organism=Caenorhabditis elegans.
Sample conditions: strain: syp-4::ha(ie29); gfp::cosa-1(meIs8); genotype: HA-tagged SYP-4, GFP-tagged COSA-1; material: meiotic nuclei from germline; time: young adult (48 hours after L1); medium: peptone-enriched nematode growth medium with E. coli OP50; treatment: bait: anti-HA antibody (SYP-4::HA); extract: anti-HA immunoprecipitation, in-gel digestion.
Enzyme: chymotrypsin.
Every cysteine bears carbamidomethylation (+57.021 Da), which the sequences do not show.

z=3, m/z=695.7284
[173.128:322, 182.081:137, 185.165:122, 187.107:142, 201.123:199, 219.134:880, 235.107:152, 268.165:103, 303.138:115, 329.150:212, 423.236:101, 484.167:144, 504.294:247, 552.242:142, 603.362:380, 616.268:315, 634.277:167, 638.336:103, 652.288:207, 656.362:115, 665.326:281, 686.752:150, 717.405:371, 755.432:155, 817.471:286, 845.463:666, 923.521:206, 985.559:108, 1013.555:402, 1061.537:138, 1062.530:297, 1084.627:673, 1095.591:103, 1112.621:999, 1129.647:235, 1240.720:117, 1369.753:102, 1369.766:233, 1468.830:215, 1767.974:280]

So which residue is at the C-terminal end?
It is leucine or isoleucine (L/I).

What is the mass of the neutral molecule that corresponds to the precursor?
(m/z − 1.00728) × 3 = 2084.163 Da.

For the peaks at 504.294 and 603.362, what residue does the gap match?
Taking the difference yields 99.068, in agreement with valine (V), residue mass 99.068.

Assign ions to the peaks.
187.107 (VS internal), 201.123 (y2-H2O), 219.134 (y2), 268.165 (PAV internal), 423.236 (b7++), 504.294 (b4), 603.362 (b5), 717.405 (b6), 817.471 (a7), 845.463 (b7), 985.559 (a9), 1013.555 (b9), 1084.627 (a10), 1095.591 (b10-NH3), 1112.621 (b10), 1240.720 (b11), 1369.753 (b12), 1468.830 (b13), 1767.974 (b16)

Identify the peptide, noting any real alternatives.
- FRTVVNQPAVKEVLGEVSL | very high, 99%

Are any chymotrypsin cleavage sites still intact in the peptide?
The number of missed sites is 2: after F1 and L14.

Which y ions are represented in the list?
y2.

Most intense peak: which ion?
Ion: b10. m/z: 1112.621. Corresponds to the first 10 residues (FRTVVNQPAV), charge 1+.